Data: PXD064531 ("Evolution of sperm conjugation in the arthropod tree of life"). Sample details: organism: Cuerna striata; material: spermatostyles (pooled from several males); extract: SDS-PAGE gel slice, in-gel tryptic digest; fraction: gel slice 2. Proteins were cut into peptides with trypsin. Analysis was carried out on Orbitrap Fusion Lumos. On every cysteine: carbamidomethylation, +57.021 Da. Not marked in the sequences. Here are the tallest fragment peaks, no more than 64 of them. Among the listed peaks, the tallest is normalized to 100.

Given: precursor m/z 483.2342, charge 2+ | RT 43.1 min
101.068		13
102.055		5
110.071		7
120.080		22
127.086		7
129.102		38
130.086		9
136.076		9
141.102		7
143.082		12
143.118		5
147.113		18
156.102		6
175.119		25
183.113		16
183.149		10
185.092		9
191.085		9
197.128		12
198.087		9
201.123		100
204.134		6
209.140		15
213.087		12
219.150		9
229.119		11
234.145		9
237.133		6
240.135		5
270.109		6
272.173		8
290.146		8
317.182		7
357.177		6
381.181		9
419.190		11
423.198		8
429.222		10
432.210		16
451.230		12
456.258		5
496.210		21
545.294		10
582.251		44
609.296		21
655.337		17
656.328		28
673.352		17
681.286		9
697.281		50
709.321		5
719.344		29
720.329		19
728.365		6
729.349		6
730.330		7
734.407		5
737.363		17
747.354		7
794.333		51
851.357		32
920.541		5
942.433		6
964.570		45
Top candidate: DIQIDM[+15.9949]SK
Certainty: secure
Modifications: oxidation on M6
Monoisotopic mass: 964.4535 Da
Mass error: +0.3 ppm
Intensity explained: 36%
Precursor neutral mass: 964.454 Da
Assigned peaks: 129.102 is y1-H2O | 130.086 is y1-NH3 | 147.113 is y1 | 201.123 is a2 | 229.119 is b2 | 234.145 is y2 | 317.182 is y3-CH4SO | 357.177 is b3 | 381.181 is y3 | 432.210 is y4-CH4SO | 496.210 is y4 | 545.294 is y5-CH4SO | 609.296 is y5 | 673.352 is y6-CH4SO | 719.344 is y6-H2O | 720.329 is y6-NH3 | 737.363 is y6
Likely interfering peptide: LGPDYEDR (2+), giving 175.119 is y1 | 290.146 is y2 | 419.190 is y3 | 582.251 is y4 | 697.281 is y5 | 794.333 is y6 | 851.357 is y7